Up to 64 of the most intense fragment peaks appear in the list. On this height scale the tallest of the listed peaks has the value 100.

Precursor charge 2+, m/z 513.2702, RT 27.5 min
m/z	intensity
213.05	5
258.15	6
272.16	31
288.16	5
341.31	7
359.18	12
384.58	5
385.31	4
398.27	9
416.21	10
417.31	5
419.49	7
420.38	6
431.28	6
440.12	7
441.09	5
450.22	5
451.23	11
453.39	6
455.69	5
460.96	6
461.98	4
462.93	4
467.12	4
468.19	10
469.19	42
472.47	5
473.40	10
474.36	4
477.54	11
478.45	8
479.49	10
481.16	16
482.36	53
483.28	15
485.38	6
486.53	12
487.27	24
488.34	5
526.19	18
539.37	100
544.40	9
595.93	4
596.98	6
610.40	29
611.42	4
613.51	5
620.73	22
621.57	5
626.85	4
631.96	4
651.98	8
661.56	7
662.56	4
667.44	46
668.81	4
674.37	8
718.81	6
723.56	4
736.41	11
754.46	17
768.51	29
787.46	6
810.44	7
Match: AGETGAGPLPR - 0.99
Theoretical neutral mass: 1024.5302 Da
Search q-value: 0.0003
Neutral mass: 1024.526 Da
Residues the ladder does not order: A1-E3, P10-R11
What each peak is: {"258.15": "b3", "272.16": "y2", "359.18": "b4", "385.31": "y3", "398.27": "b5-18", "416.21": "b5", "482.36": "y4", "483.28": "y4 M+1", "487.27": "b6", "488.34": "b6 M+1", "526.19": "b7-18", "539.37": "y5", "544.40": "b7", "610.40": "y6", "611.42": "y6 M+1", "667.44": "y7", "736.41": "b9-18", "754.46": "b9", "768.51": "y8"}

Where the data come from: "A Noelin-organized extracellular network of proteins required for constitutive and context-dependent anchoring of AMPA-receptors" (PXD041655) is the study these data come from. Organisms in this study: Mus musculus and Rattus norvegicus. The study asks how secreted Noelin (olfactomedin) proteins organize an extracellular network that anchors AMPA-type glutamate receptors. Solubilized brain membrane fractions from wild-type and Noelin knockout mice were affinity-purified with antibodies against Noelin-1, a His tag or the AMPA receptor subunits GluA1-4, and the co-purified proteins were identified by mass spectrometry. Sample conditions: method: Orbitrap Elite, nanoLC-MS/MS, CID top-10, positive; genotype: Noelin-1/2/3 triple knockout; treatment: affinity purification with anti-GluA1-4 antibody mix. Digestion enzyme: trypsin. Fragmented by CID. Fragment masses are of low resolution, good to about 0.5 m/z.